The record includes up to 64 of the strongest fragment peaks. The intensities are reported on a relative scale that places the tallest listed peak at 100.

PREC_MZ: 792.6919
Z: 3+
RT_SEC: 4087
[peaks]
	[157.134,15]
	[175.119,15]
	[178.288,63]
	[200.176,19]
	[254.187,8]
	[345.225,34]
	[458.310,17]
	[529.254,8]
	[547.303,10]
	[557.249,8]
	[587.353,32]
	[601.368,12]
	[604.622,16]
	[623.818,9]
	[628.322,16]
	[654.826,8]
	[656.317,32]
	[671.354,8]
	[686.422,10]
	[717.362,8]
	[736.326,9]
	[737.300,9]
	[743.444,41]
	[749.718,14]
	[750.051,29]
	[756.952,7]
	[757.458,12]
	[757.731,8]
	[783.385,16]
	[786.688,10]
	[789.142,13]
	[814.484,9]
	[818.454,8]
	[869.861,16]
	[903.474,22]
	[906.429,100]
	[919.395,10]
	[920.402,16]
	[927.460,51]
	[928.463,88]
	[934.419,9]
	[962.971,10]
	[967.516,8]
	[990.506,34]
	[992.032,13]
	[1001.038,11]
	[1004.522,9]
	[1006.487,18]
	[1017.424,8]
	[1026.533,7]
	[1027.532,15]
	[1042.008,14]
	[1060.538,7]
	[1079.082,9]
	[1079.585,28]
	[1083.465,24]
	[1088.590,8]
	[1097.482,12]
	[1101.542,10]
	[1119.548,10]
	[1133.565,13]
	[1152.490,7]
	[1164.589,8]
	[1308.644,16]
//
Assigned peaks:
m/z 175.119: y1
m/z 345.225: y3
m/z 458.310: y4
m/z 587.353: y5
m/z 686.422: y6
m/z 743.444: y7
m/z 903.474: y8
m/z 990.506: y9
m/z 1119.548: y10
m/z 934.419: b8
m/z 1097.482: b9
m/z 737.300: b12^2
m/z 1101.542: y10-H2O
m/z 200.176: a2
m/z 906.429: a8
m/z 786.688: parent-H2O^3
Proposed peptides:
1) KVE(me)DEDFGYC(cam)ESC(cam)GVEIGIR	25%
2) KVEDE(me)DFGYC(cam)ESC(cam)GVEIGIR	25%
3) KVED(me)EDFGYC(cam)ESC(cam)GVEIGIR	10%
4) KVEDED(me)FGYC(cam)ESC(cam)GVEIGIR	10%
Too few site-determining ions to place the modification firmly.
Precursor neutral mass: 2375.054 Da

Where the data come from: Source species: Escherichia coli. The sample: fraction: peptide SEC fraction 8. Protease for the digest: trypsin. The instrument was Orbitrap Fusion Lumos, and the fragmentation method was HCD.